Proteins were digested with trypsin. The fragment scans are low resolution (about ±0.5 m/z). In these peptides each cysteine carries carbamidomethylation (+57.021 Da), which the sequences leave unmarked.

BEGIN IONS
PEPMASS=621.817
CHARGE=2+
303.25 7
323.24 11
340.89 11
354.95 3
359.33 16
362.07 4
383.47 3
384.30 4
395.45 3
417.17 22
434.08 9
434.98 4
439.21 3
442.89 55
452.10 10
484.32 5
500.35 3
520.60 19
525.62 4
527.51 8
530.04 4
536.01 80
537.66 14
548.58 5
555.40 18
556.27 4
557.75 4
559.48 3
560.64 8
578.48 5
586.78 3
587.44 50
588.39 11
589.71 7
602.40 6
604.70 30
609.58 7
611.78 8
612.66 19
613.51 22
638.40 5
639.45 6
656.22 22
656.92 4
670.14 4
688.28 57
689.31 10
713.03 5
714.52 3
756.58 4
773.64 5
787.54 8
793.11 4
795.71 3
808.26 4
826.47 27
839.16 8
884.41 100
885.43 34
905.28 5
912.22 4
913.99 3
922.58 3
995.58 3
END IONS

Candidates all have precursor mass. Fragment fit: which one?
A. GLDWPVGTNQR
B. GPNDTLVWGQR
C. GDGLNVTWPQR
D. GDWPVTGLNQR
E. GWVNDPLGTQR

The answer is D.

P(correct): 0.99
Marked peaks: 303.25 is y2 | 359.33 is b3 | 417.17 is y3 | 442.89 is y8²⁺ | 536.01 is y9²⁺ | 555.40 is b5 | 556.27 is b5 iso1 | 587.44 is y5 | 588.39 is y5 iso1 | 612.66 is precursor-H2O²⁺ | 638.40 is b6-H2O | 656.22 is b6 | 688.28 is y6 | 689.31 is y6 iso1 | 787.54 is y7 | 826.47 is b8 | 884.41 is y8 | 885.43 is y8 iso1 | 922.58 is b9-H2O